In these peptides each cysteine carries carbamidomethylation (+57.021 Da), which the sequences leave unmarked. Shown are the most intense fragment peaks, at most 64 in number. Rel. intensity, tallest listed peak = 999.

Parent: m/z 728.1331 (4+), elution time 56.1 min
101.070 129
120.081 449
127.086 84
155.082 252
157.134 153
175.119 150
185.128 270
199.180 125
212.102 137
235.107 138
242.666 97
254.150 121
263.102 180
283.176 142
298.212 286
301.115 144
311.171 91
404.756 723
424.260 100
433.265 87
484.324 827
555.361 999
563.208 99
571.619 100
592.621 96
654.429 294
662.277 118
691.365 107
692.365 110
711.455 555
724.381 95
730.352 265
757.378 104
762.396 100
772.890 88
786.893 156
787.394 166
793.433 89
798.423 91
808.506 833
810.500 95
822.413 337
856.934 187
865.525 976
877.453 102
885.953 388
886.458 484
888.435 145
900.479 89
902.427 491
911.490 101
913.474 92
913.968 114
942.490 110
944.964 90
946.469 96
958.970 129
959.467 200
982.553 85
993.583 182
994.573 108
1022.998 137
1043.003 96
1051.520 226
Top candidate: FDDGQVPEHLLHALACLQGPGVAPVLR
Confidence: almost certain, 99%
PTMs: only the fixed ones; Error: +0.5 ppm; Intensity explained: 72%; Precursor neutral mass: 2908.503 Da
Identified fragments:
imm. Q 101.070
imm. F 120.081
internal GP-CO 127.086
internal GP 155.082
internal AL-CO 157.134
y_1 175.119
internal AL 185.128
internal GPG 212.102
a_2 235.107
y_4²⁺ 242.666
internal PGV 254.150
b_2 263.102
internal DGQ 301.115
internal GPGV 311.171
y_8²⁺ 404.756
y_9²⁺ 433.265
y_4 484.324
y_5 555.361
b_5 563.208
y_6 654.429
b_6 662.277
y_26⁴⁺ 691.365
y_7 711.455
b_13²⁺ 730.352
b_14²⁺ 786.893
b_14²⁺ isotope 787.394
y_8 808.506
b_15²⁺ 822.413
y_9 865.525
b_16²⁺ 902.427
b_17²⁺ 958.970
b_17²⁺ isotope 959.467
y_10 993.583
b_18²⁺ 1022.998
b_19-NH3²⁺ 1043.003

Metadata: Recorded for this sample: run type: standard. Frag. method: HCD. Sample: chemically synthesised peptides.